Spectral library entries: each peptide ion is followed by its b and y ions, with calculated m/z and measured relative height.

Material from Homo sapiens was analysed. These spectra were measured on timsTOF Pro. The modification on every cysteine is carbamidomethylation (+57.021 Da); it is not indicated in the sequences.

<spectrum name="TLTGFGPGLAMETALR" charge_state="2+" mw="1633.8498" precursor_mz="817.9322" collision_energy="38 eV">
<mass>215.139 316.187 373.208 520.277 577.298 589.330 720.371 731.372 791.408 844.456 904.492 915.493 961.514 1046.534 1058.566 1115.588 1319.678</mass>
<rel_int>49 80 90 36 17 48 46 28 100 27 39 52 46 7 45 46 23</rel_int>
<assignment>"b2" "b3" "b4" "b5" "b6" "y5" "y6" "b8" "y7" "b9" "y8" "b10" "y9" "b11" "y10" "y11" "y13"</assignment>
</spectrum>

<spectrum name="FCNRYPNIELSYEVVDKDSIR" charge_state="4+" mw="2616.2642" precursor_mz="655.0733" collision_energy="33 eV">
<mass>308.106 367.196 371.160 375.235 416.730 419.687 466.264 476.708 490.262 533.250 578.250 612.317 618.357 655.833 697.830 712.375 733.384 741.314 776.896 779.361 832.452 833.438 890.460 931.521 938.986 952.409 1060.563 1064.512 1065.493 1165.542 1194.536 1223.627</mass>
<rel_int>42 20 33 16 45 29 32 65 39 49 41 46 87 57 43 71 100 42 35 16 37 30 9 34 35 39 15 32 28 17 16 31</rel_int>
<assignment>"b2" "y6(2+)" "b5(2+)" "y3" "y7(2+)" "b6(2+)" "y8(2+)" "b7(2+)" "y4" "b8(2+)" "b4" "y10(2+)" "y5" "y11(2+)" "b11(2+)" "y12(2+)" "y6" "b5" "y13(2+)" "b12(2+)" "y7" "y14(2+)" "y15(2+)" "y8" "y16(2+)" "b7" "y9" "b17(2+)" "b8" "b19(2+)" "b9" "y10"</assignment>
</spectrum>

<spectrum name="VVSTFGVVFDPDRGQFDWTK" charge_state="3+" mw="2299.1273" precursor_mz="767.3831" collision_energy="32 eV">
<mass>248.160 286.176 434.240 549.267 591.314 625.302 682.815 696.335 710.367 756.349 805.884 855.418 883.928 957.463 1007.987 1051.503 1051.546 1249.596</mass>
<rel_int>56 62 28 59 59 52 48 7 39 56 41 42 75 65 100 64 53 46</rel_int>
<assignment>"y2" "b3" "y3" "y4" "b6" "y10(2+)" "y11(2+)" "y5" "b13(2+)" "y12(2+)" "y13(2+)" "y14(2+)" "y15(2+)" "y16(2+)" "y17(2+)" "y18(2+)" "b10" "y10"</assignment>
</spectrum>

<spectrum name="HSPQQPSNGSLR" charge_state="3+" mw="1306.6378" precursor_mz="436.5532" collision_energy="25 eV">
<mass>225.098 375.235 432.257 450.210 546.299 578.268 633.331 730.384 858.443</mass>
<rel_int>81 56 46 91 100 33 84 64 54</rel_int>
<assignment>"b2" "y3" "y4" "b4" "y5" "b5" "y6" "y7" "y8"</assignment>
</spectrum>

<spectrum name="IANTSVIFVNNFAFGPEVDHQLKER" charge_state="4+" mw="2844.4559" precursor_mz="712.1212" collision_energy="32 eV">
<mass>304.162 432.257 487.251 512.780 586.320 625.828 654.339 673.399 699.404 727.873 763.392 810.458 836.926 846.472 925.485 950.969 1000.503 1173.626 1307.670</mass>
<rel_int>100 58 50 68 73 64 53 41 60 44 76 44 87 43 27 57 50 28 36</rel_int>
<assignment>"y2" "y3" "b5" "y8(2+)" "b6" "y10(2+)" "y11(2+)" "y5" "b7" "y12(2+)" "y13(2+)" "y6" "y14(2+)" "b8" "y7" "y16(2+)" "y17(2+)" "b11" "y11"</assignment>
</spectrum>

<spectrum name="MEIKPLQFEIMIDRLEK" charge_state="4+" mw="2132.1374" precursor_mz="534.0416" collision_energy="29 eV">
<mass>374.174 545.341 599.322 615.334 647.347 660.367 712.406 773.452 816.445 840.465 880.492 904.492 1017.576</mass>
<rel_int>66 65 36 83 13 63 59 88 100 95 73 54 80</rel_int>
<assignment>"b3" "y4" "b5" "b10(2+)" "y10(2+)" "y5" "b6" "y6" "y13(2+)" "b7" "y14(2+)" "y7" "y8"</assignment>
</spectrum>